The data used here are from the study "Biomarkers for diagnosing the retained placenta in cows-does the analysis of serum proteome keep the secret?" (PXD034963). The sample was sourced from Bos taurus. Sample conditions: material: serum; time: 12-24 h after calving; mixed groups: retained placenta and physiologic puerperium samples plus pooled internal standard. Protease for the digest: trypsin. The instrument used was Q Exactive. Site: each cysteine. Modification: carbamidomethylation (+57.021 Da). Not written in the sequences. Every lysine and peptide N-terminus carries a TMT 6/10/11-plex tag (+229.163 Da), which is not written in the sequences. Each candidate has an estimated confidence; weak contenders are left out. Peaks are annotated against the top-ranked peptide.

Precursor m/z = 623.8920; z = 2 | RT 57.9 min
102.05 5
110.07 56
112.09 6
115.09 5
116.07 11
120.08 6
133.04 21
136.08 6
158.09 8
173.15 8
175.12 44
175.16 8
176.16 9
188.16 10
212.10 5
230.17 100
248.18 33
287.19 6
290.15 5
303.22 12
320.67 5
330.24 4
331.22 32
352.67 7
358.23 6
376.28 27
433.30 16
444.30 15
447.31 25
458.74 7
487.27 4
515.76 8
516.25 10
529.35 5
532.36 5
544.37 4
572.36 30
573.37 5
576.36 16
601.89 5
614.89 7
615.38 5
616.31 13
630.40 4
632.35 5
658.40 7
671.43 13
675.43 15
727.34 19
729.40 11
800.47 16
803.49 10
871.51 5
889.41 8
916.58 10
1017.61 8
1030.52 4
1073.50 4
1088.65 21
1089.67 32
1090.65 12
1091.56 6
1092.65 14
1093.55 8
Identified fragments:
- y1 +K, 376.28
- y2 +A, 447.31
- y3 +E, 576.36
- y4 +V, 675.43
- y5 +Q, 803.49
- b1 +T, 331.22
- b2 +L, 444.30
- b3 +Q, 572.36
- b4 +V, 671.43
- b5 +E, 800.47
- b6 +A, 871.51
- y4-NH3, 658.40
- a1, 303.22
- a3, 544.37
- parent-H2O^2+, 614.89
- parent-NH3^2+, 615.38
- E immonium, 102.05
- tag ion, 230.17
Possible peptides:
- TLQVEAK (confidence 99%)
Modified residues: only the fixed ones
Elemental formula: C50[13C]8H101N11[15N]2O16
Precursor error: -0.3 ppm
Bond coverage: 6 of 6
Organism: Bos taurus
Precursor neutral mass: 1245.769 Da
Residues the ladder does not order: none